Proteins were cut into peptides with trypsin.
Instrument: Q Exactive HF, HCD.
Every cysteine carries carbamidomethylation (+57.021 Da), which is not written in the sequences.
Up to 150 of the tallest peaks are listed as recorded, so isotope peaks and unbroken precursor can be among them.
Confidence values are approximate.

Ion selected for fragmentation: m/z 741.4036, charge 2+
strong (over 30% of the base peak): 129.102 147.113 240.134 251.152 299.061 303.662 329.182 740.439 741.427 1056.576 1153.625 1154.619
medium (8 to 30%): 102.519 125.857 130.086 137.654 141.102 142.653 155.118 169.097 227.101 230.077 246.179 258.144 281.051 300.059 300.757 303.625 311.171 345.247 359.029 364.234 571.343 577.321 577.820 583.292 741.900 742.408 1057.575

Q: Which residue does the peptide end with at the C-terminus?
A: Lysine [K].

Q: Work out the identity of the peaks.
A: 147.113 y1 +K, 246.179 y2 +V, 345.247 y3 +V, 571.343 y5 +PE, 1056.576 y9, 1153.625 y10 +P, 577.321 y10 2+, 258.144 b2 +KE, 329.182 b3 +A, 129.102 y1-H2O, 130.086 y1-NH3, 240.134 b2-H2O, 311.171 b3-H2O, 141.102 int. AP-CO, 169.097 int. AP, 227.101 int. PE, 583.292 int. PPMEK, 577.820 y10 2+ 13C, 1057.575 y9 13C, 1154.619 y10 13C

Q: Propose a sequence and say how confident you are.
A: {"KEAPPMEKPEVVK": "99%"}

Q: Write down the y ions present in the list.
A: y1, y2, y3, y5, y9 and y10.

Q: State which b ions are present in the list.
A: b2 and b3.

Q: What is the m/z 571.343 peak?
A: The peak at m/z 571.343 comes from y5, that is, the last 5 residues (PEVVK), charge 1+.

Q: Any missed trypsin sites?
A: Cleavage was missed after K1, for a total of 1.